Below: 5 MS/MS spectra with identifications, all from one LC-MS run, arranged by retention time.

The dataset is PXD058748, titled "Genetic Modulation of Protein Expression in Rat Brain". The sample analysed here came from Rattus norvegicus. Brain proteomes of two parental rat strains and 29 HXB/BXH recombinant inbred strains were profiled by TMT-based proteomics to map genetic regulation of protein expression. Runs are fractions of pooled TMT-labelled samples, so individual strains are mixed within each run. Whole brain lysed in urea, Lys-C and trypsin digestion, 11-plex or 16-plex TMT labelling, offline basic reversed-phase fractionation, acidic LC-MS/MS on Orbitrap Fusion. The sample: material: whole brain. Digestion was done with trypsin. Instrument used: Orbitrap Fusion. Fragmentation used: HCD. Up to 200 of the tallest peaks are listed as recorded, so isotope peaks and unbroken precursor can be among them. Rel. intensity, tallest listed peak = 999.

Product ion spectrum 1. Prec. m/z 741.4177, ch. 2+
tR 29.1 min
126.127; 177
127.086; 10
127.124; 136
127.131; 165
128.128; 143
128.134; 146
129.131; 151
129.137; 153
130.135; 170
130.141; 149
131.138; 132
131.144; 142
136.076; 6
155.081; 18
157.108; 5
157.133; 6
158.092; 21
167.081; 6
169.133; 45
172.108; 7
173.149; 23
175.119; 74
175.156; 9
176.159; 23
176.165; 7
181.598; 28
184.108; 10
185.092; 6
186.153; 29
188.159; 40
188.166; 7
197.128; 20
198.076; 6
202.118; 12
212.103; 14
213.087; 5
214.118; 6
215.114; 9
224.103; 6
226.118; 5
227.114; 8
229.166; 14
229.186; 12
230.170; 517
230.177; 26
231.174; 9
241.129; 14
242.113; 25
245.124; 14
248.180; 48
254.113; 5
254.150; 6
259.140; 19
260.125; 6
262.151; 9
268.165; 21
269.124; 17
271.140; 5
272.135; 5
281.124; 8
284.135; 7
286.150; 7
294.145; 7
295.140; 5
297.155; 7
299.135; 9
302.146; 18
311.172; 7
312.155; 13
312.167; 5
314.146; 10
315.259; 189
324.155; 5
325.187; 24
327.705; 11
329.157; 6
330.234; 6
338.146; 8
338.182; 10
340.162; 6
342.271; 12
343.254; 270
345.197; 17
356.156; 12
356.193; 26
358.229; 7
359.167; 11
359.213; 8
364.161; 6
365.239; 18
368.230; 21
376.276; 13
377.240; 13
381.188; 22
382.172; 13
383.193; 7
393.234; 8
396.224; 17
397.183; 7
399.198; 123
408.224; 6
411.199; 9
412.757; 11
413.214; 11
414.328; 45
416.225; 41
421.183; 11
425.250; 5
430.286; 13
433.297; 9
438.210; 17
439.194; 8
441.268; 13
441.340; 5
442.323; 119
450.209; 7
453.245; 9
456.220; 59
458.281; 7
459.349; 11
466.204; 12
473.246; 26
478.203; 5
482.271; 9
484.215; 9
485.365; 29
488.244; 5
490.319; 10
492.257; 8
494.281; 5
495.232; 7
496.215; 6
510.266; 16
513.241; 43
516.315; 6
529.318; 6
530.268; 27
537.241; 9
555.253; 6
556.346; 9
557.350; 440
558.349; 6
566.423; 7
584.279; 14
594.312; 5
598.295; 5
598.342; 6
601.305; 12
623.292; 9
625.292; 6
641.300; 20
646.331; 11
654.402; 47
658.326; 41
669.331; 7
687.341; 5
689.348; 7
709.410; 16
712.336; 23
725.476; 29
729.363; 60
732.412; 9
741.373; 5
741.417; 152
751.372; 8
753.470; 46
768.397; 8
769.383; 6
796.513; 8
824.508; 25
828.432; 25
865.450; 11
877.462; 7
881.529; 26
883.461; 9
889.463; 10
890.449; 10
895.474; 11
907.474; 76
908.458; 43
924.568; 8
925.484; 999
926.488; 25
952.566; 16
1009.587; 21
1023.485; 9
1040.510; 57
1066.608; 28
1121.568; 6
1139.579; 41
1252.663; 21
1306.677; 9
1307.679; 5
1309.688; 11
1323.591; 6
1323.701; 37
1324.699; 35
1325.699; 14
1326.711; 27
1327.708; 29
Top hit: (+229.16)-LVDPVAGAGGPGSR
ID confidence: 99%
Chemical formula: C61[13C]4H109N18[15N]O20 | Theoretical neutral mass: 1480.8201 Da | Precursor mass error: +0.5 ppm | Share of listed intensity explained: 81% | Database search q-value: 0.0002
Matched peaks:
  126.127 reporter ion
  127.086 internal-GP-CO
  127.124 reporter ion
  127.131 reporter ion
  128.128 reporter ion
  128.134 reporter ion
  129.131 reporter ion
  129.137 reporter ion
  130.135 reporter ion
  130.141 reporter ion
  131.138 reporter ion
  131.144 reporter ion
  155.081 internal-GP
  157.108 y1-H2O
  158.092 y1-NH3
  169.133 internal-PV-CO
  175.119 y1
  185.092 internal-DP-CO
  197.128 internal-PV
  212.103 internal-GGP
  213.087 internal-DP
  224.103 internal-PGS-H2O
  230.170 cleaved tag
  231.174 cleaved tag iso1
  242.113 internal-PGS
  245.124 y2-NH3
  262.151 y2
  268.165 internal-PVA
  269.124 internal-GGPG
  299.135 internal-GPGS
  302.146 y3-NH3
  312.155 internal-VDP
  315.259 a1
  325.187 internal-PVAG
  343.254 b1
  383.193 internal-DPVA
  396.224 internal-PVAGA
  399.198 y4-NH3
  414.328 a2
  416.225 y4
  442.323 b2
  453.245 internal-PVAGAG
  456.220 y5-NH3
  473.246 y5
  513.241 y6-NH3
  530.268 y6
  557.350 b3
  558.349 b3 iso1
  584.279 y7-NH3
  601.305 y7
  641.300 y8-NH3
  654.402 b4
  658.326 y8
  712.336 y9-NH3
  725.476 a5
  729.363 y9
  732.412 parent-H2O++
  741.417 parent++
  753.470 b5
  796.513 a6
  824.508 b6
  828.432 y10
  881.529 b7
  907.474 y11-H2O
  908.458 y11-NH3
  924.568 a8
  925.484 y11
  926.488 y11 iso1
  952.566 b8
  1009.587 b9
  1023.485 y12-NH3
  1040.510 y12
  1066.608 b10
  1121.568 y13-H2O
  1139.579 y13

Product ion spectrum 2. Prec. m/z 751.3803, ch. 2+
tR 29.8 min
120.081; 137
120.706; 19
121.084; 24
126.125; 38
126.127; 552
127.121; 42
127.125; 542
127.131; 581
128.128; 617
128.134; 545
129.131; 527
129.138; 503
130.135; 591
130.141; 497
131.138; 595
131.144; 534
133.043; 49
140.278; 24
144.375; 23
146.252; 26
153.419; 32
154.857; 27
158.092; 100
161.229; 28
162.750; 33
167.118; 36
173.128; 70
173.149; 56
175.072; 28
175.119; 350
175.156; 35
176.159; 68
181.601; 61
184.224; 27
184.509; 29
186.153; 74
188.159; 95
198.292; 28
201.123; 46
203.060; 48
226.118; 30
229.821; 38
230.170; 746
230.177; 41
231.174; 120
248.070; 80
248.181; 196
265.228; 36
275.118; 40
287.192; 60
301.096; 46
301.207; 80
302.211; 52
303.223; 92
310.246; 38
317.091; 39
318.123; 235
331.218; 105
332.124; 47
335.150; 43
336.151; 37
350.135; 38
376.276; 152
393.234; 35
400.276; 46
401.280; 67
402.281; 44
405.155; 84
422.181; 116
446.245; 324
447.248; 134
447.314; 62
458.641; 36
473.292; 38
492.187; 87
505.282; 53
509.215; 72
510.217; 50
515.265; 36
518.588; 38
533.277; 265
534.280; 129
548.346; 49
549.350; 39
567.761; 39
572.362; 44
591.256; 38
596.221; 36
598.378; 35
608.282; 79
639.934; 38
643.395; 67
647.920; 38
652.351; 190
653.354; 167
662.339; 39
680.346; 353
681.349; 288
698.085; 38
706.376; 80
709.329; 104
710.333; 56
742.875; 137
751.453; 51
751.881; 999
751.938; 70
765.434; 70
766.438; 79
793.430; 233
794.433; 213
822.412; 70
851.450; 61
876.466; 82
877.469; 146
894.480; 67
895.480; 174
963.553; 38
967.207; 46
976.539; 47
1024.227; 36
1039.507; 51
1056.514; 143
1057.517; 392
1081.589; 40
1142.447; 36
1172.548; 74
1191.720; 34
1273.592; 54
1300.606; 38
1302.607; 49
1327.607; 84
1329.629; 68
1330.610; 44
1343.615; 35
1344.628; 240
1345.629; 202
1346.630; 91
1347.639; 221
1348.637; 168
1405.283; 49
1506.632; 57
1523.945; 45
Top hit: (+229.16)-TDSFITVSSC(+57.02)R
ID confidence: 99%
Chemical formula: C60[13C]4H105N16[15N]O22S | Theoretical neutral mass: 1500.7445 Da | Precursor mass error: +1.0 ppm | Share of listed intensity explained: 64% | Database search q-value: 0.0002 | Protein's organism: Rattus norvegicus
Matched peaks:
  120.081 F immonium
  121.084 F immonium iso1
  126.125 reporter ion
  126.127 reporter ion
  127.121 reporter ion
  127.125 reporter ion
  127.131 reporter ion
  128.128 reporter ion
  128.134 reporter ion
  129.131 reporter ion
  129.138 reporter ion
  130.135 reporter ion
  130.141 reporter ion
  131.138 reporter ion
  131.144 reporter ion
  133.043 C(cam) immonium
  158.092 y1-NH3
  175.119 y1
  230.170 cleaved tag
  231.174 cleaved tag iso1
  303.223 a1
  318.123 y2-NH3
  331.218 b1
  332.124 internal-DSF-H2O
  335.150 y2
  350.135 internal-DSF
  405.155 y3-NH3
  422.181 y3
  446.245 b2
  447.248 b2 iso1
  492.187 y4-NH3
  505.282 a3
  509.215 y4
  510.217 y4 iso1
  515.265 b3-H2O
  533.277 b3
  534.280 b3 iso1
  591.256 y5-NH3
  608.282 y5
  652.351 a4
  653.354 a4 iso1
  662.339 b4-H2O
  680.346 b4
  681.349 b4 iso1
  709.329 y6
  710.333 y6 iso1
  765.434 a5
  793.430 b5
  794.433 b5 iso1
  822.412 y7
  876.466 b6-H2O
  894.480 b6
  1056.514 y9

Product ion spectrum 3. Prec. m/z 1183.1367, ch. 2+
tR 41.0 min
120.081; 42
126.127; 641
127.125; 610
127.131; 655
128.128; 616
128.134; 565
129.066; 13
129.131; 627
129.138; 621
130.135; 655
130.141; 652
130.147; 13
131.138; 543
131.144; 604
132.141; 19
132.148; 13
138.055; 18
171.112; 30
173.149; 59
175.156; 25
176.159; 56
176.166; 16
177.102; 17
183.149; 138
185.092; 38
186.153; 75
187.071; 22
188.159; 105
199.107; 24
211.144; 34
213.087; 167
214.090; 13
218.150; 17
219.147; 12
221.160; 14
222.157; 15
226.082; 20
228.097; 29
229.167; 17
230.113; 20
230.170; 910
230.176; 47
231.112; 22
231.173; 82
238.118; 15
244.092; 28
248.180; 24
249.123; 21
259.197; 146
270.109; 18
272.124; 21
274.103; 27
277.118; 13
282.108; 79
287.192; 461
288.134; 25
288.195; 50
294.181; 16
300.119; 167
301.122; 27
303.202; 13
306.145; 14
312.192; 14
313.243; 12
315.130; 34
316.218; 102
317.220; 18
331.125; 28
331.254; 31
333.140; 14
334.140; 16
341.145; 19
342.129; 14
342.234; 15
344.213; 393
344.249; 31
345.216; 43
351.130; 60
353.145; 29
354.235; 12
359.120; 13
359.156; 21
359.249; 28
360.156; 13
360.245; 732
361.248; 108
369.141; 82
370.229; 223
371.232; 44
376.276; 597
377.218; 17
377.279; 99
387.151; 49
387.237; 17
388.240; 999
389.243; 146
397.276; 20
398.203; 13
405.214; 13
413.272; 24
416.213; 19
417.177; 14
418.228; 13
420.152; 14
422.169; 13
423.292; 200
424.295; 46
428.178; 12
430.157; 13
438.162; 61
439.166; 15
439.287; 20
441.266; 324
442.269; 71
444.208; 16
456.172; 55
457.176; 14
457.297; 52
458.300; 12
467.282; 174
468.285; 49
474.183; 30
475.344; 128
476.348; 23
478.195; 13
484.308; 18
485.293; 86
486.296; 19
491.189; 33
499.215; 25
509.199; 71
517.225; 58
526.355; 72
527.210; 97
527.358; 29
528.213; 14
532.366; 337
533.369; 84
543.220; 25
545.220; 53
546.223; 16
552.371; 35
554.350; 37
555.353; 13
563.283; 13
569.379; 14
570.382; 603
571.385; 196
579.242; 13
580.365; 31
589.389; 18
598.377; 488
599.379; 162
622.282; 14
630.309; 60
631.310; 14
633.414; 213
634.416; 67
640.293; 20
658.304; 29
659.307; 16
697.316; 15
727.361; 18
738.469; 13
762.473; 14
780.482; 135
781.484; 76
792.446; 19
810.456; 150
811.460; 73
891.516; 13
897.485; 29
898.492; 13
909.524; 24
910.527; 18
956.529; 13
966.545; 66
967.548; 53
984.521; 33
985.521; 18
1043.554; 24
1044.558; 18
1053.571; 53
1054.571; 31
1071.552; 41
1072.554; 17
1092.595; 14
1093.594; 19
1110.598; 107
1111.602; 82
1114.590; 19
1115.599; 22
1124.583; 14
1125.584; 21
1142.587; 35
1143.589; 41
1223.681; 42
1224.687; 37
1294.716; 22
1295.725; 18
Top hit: (+229.16)-GTPIPDSSSALGSGEFTGVK(+229.16)
ID confidence: 99%
Chemical formula: C98[13C]8H171N23[15N]2O35 | Theoretical neutral mass: 2364.2579 Da | Precursor mass error: +0.4 ppm | Share of listed intensity explained: 83% | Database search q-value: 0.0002 | Protein's organism: Rattus norvegicus
Matched peaks:
  120.081 F immonium
  126.127 reporter ion
  127.125 reporter ion
  127.131 reporter ion
  128.128 reporter ion
  128.134 reporter ion
  129.131 reporter ion
  129.138 reporter ion
  130.135 reporter ion
  130.141 reporter ion
  130.147 reporter ion
  131.138 reporter ion
  131.144 reporter ion
  132.141 reporter ion iso1
  132.148 reporter ion iso1
  171.112 internal-LG
  183.149 internal-PI-CO
  185.092 internal-PD-CO
  187.071 internal-GE
  199.107 internal-TP
  211.144 internal-PI
  213.087 internal-PD
  214.090 internal-PD iso1
  230.170 cleaved tag
  231.112 internal-FT-H2O
  231.173 cleaved tag iso1
  249.123 internal-FT
  259.197 a1
  274.103 internal-SGE
  277.118 internal-EF
  282.108 internal-PDS-H2O
  287.192 b1
  288.134 internal-FTG-H2O
  288.195 b1 iso1
  294.181 internal-TPI-H2O
  300.119 internal-PDS
  301.122 internal-PDS iso1
  306.145 internal-FTG
  312.192 internal-TPI
  331.125 internal-GSGE
  333.140 internal-SSSA
  334.140 internal-GEF
  359.249 y1-NH3
  360.245 a2
  361.248 a2 iso1
  370.229 b2-H2O
  371.232 b2-H2O iso1
  376.276 y1
  377.279 y1 iso1
  387.151 internal-PDSS
  388.240 b2
  389.243 b2 iso1
  405.214 internal-FTGV
  457.297 a3
  458.300 a3 iso1
  467.282 b3-H2O
  468.285 b3-H2O iso1
  474.183 internal-PDSSS
  475.344 y2
  476.348 y2 iso1
  485.293 b3
  486.296 b3 iso1
  532.366 y3
  533.369 y3 iso1
  545.220 internal-PDSSSA
  546.223 internal-PDSSSA iso1
  570.382 a4
  571.385 a4 iso1
  580.365 b4-H2O
  598.377 b4
  599.379 b4 iso1
  633.414 y4
  634.416 y4 iso1
  762.473 y5-H2O
  780.482 y5
  781.484 y5 iso1
  792.446 b6-H2O
  810.456 b6
  811.460 b6 iso1
  891.516 y6-H2O
  897.485 b7
  898.492 b7 iso1
  909.524 y6
  910.527 y6 iso1
  956.529 a8
  966.545 y7
  967.548 y7 iso1
  984.521 b8
  985.521 b8 iso1
  1043.554 a9
  1044.558 a9 iso1
  1053.571 y8
  1054.571 y8 iso1
  1071.552 b9
  1072.554 b9 iso1
  1092.595 y9-H2O
  1093.594 y9-H2O iso1
  1110.598 y9
  1111.602 y9 iso1
  1114.590 a10
  1115.599 a10 iso1
  1124.583 b10-H2O
  1142.587 b10
  1143.589 b10 iso1
  1223.681 y10
  1224.687 y10 iso1
  1294.716 y11
  1295.725 y11 iso1

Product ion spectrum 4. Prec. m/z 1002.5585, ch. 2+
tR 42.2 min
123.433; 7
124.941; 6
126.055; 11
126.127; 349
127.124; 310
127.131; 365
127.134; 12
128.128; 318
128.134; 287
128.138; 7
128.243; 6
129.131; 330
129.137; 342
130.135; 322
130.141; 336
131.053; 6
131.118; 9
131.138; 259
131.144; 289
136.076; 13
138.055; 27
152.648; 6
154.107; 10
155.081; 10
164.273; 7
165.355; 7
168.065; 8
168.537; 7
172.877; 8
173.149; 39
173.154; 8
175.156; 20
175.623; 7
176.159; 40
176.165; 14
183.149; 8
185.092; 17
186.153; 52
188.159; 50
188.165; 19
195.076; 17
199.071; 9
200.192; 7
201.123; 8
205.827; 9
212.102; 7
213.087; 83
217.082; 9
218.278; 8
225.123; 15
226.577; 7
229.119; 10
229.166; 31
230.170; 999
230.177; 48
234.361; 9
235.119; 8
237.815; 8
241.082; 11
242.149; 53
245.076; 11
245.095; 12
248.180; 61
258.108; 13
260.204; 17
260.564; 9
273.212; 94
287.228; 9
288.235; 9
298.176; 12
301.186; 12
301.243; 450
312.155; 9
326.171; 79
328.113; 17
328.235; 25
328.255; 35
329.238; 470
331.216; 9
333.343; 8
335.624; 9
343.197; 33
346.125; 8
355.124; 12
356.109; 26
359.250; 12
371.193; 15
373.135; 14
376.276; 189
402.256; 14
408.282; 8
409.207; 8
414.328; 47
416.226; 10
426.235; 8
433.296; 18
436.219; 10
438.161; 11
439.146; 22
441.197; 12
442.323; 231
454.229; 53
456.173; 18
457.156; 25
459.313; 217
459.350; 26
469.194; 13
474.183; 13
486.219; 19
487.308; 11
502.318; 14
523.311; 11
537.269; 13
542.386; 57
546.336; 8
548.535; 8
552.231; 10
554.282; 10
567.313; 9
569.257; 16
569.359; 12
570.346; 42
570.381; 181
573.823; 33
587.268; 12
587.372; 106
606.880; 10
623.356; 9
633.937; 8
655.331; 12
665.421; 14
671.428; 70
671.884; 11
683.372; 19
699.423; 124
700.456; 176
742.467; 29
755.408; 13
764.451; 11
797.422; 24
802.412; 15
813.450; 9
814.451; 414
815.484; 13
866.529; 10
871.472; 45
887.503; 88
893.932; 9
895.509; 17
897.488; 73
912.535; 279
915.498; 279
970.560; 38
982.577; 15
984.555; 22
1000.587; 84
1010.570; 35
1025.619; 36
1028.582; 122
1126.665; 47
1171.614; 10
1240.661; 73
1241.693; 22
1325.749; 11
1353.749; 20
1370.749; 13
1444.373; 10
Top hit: (+229.16)-VLQEDTLPDLQM(+15.99)K(+229.16)
ID confidence: 99%
Chemical formula: C82[13C]8H152N18[15N]2O28S | Theoretical neutral mass: 2003.1015 Da | Precursor mass error: +0.5 ppm | Share of listed intensity explained: 84% | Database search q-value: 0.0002 | Protein's organism: Rattus norvegicus
Matched peaks:
  126.127 reporter ion
  127.124 reporter ion
  127.131 reporter ion
  127.134 reporter ion
  128.128 reporter ion
  128.134 reporter ion
  128.138 reporter ion
  129.131 reporter ion
  129.137 reporter ion
  130.135 reporter ion
  130.141 reporter ion
  131.138 reporter ion
  131.144 reporter ion
  185.092 internal-PD-CO
  199.071 internal-DT-H2O
  201.123 internal-DL-CO
  213.087 internal-PD
  217.082 internal-DT
  229.119 internal-DL
  230.170 cleaved tag
  242.149 internal-LQ
  245.076 internal-ED
  258.108 internal-QE
  301.243 a1
  326.171 internal-LPD
  328.113 internal-EDT-H2O
  329.238 b1
  346.125 internal-EDT
  355.124 internal-QED-H2O
  359.250 y1-NH3
  371.193 internal-LQE
  373.135 internal-QED
  376.276 y1
  414.328 a2
  442.323 b2
  454.229 internal-PDLQ
  459.313 y2-CH4SO
  474.183 internal-QEDT
  486.219 internal-LQED
  523.311 y2
  542.386 a3
  570.381 b3
  587.372 y3-CH4SO
  671.428 a4
  699.423 b4
  700.456 y4-CH4SO
  764.451 y4
  797.422 b5-NH3
  814.451 b5
  815.484 y5-CH4SO
  887.503 a6
  897.488 b6-H2O
  912.535 y6-CH4SO
  915.498 b6
  970.560 parent-CH4SO++
  1000.587 a7
  1010.570 b7-H2O
  1025.619 y7-CH4SO
  1028.582 b7
  1126.665 y8-CH4SO
  1240.661 b9
  1241.693 y9-CH4SO
  1325.749 a10
  1353.749 b10

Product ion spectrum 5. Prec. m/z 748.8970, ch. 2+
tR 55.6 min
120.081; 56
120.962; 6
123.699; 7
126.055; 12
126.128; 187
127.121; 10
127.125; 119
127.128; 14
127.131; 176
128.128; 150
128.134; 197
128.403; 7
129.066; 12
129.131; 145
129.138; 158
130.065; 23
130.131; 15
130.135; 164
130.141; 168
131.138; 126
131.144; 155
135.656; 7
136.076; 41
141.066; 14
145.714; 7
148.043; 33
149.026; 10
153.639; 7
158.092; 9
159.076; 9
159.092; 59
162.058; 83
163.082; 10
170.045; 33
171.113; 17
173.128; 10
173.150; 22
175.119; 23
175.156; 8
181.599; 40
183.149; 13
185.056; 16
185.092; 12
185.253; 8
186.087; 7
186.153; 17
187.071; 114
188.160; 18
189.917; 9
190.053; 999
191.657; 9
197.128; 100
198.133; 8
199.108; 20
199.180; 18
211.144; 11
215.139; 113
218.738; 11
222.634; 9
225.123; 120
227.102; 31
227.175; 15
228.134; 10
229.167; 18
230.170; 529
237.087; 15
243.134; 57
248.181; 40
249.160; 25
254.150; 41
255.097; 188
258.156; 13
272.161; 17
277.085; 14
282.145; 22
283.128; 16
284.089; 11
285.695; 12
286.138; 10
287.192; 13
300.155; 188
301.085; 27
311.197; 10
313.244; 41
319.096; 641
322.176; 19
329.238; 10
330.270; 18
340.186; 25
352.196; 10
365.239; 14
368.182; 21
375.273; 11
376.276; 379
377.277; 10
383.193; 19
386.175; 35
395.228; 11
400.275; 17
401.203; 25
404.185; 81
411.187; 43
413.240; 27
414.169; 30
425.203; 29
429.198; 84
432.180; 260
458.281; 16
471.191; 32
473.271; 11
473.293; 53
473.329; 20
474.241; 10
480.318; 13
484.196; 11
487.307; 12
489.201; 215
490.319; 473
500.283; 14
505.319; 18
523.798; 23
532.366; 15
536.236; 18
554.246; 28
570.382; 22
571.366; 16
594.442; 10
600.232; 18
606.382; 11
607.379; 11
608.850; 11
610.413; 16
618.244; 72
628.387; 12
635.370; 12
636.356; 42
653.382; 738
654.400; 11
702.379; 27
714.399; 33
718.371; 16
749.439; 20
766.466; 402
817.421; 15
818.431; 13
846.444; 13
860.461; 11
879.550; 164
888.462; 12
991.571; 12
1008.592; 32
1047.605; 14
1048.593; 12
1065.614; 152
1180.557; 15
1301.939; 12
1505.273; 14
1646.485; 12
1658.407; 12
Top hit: (+42.01)-M(+15.99)ELGELLYNK(+229.16)
ID confidence: 99%
Chemical formula: C64[13C]4H110N13[15N]O21S | Theoretical neutral mass: 1495.7795 Da | Precursor mass error: -0.1 ppm | Share of listed intensity explained: 82% | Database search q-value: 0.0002 | Protein's organism: Rattus norvegicus
Matched peaks:
  126.128 reporter ion
  127.121 reporter ion
  127.125 reporter ion
  127.128 reporter ion
  127.131 reporter ion
  128.128 reporter ion
  128.134 reporter ion
  129.131 reporter ion
  129.138 reporter ion
  130.131 reporter ion
  130.135 reporter ion
  130.141 reporter ion
  131.138 reporter ion
  131.144 reporter ion
  136.076 Y immonium
  159.076 internal-GE-CO
  162.058 a1
  171.113 internal-LG
  187.071 internal-GE
  190.053 b1
  199.180 internal-LL-CO
  215.139 internal-EL-CO
  225.123 internal-EL-H2O
  227.175 internal-LL
  230.170 cleaved tag
  243.134 internal-EL
  255.097 b2-CH4SO
  282.145 internal-ELG-H2O
  300.155 internal-ELG
  301.085 b2-H2O
  319.096 b2
  368.182 b3-CH4SO
  376.276 y1
  377.277 y1 iso1
  404.185 a3
  413.240 internal-LGEL
  414.169 b3-H2O
  425.203 b4-CH4SO
  429.198 internal-ELGE
  432.180 b3
  471.191 b4-H2O
  473.293 y2-NH3
  489.201 b4
  490.319 y2
  554.246 b5-CH4SO
  600.232 b5-H2O
  618.244 b5
  635.370 y3-H2O
  636.356 y3-NH3
  653.382 y3
  766.466 y4
  879.550 y5
  991.571 y6-NH3
  1008.592 y6
  1047.605 y7-H2O
  1048.593 y7-NH3
  1065.614 y7